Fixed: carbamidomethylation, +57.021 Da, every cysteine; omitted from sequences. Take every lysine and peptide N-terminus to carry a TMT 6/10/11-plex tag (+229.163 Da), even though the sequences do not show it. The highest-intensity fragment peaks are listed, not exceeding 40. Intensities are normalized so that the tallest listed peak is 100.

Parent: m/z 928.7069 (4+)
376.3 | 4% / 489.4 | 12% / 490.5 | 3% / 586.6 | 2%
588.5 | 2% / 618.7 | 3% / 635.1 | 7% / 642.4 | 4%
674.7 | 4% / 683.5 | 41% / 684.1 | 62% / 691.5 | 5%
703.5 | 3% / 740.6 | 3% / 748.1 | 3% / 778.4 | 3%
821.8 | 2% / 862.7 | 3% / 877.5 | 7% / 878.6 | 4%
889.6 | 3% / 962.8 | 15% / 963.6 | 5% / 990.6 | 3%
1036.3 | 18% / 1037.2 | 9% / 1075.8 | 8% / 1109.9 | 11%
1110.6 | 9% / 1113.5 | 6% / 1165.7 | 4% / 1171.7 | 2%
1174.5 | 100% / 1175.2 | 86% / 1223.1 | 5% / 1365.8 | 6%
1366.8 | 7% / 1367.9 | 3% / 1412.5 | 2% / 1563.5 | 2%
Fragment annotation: y1 +K = 376.3; y2 +L = 489.4; y3 +V = 588.5; y4 +D = 703.5; y6 +GE = 889.6; y9 +PGQ = 1171.7; y9^2 = 586.6; y10^2 +P = 635.1; y11 +P = 1365.8; y11^2 = 683.5; y12^2 +E = 748.1; b15^2 = 962.8; b16^2 +F = 1036.3; b17^2 +F = 1109.9; b18^2 +E = 1174.5; y2 isotope = 490.5
Top candidate: TAHNDTEPIEEEQEAFFEPPPGQGEDVLK (90%)
Formula: C158[13C]8H249N37[15N]2O57 | Calculated mass: 3710.7994 Da | Error: -0.2 ppm | Matched intensity: 49% | Bond coverage: 11 of 28 | Observed mass: 3710.798 Da | Residues whose order the peaks leave open: T1-A15, P21-Q23, G24-E25

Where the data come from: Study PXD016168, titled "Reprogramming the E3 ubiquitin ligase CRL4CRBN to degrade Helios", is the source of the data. The specimen is from Homo sapiens. Proteolysis: trypsin. Fragment spectra were generated by CID and measured on Orbitrap Fusion Lumos. Expect fragment mass errors of up to 0.5 m/z.